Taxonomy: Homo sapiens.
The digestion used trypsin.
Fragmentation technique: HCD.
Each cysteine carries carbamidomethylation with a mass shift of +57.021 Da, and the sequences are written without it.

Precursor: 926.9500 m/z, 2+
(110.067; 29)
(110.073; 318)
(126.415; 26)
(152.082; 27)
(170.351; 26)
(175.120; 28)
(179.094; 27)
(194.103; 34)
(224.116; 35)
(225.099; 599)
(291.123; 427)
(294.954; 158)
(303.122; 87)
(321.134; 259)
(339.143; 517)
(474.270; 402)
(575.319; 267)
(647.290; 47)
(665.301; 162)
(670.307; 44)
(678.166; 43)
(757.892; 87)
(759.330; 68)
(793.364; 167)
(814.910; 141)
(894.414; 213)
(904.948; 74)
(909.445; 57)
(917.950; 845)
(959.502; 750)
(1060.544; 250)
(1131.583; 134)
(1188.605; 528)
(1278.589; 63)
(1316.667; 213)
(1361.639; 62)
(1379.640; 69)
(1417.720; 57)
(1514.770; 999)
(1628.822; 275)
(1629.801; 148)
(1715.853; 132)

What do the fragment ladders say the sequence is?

The precursor, m/z 926.9500 with charge state 2+, has neutral mass 1851.885 Da.

The y-ion series, read from the C-terminus, with a start of 19.018 (water plus a proton):
y1 175.120: +156.102 = R
y 474.270: +299.150 = a gap that could be L/I + W
y 575.319: +101.049 = T
y 959.502: +384.183 = a gap of unknown composition
y 1060.544: +101.042 = T
y 1131.583: +71.039 = A
y 1188.605: +57.022 = G
y 1316.667: +128.062 = Q
y 1417.720: +101.053 = T
y 1514.770: +97.050 = P
y 1628.822: +114.052 = N
y 1715.853: +87.031 = S
Spacing between the final y ion and MH+: 137.04 = H

The b ions, taken from the N-terminus, build up from a proton (1.007):
b2 225.099: +224.092 = a gap that could be H + S
b3 339.143: +114.044 = N
b 665.301: +326.158 = a gap of unknown composition
b 793.364: +128.063 = a gap that could be Q, or A + G
b 894.414: +101.050 = T
b 1278.589: +384.175 = a gap of unknown composition
b 1379.640: +101.051 = T

From these steps alone: HSNPTQGAT[384.175]T[299.150]R.

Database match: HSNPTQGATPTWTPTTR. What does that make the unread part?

PTW accounts for the 384.175 gap (calc. 384.180).
PTT accounts for the 299.150 gap (calc. 299.148).
Total: 1851.886 Da calculated, 1851.885 Da from the precursor.

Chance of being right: 99%
Fragment matches: y14 1514.770 | p-H2O++ 917.950 | y8 959.502 | b2 225.099 | y11 1188.605 | b3 339.143 | y4 474.270 | immonium H 110.073 | y15 1628.822 | y5 575.319 | b3-H2O 321.134 | y9 1060.544 | y12 1316.667 | b9 894.414 | b8 793.364 | b6 665.301 | y15++ 814.910 | y10 1131.583 | y16 1715.853 | y14++ 757.892 | b13 1379.640 | b12 1278.589 | b13-H2O 1361.639 | y13 1417.720 | b6-H2O 647.290 | y1 175.120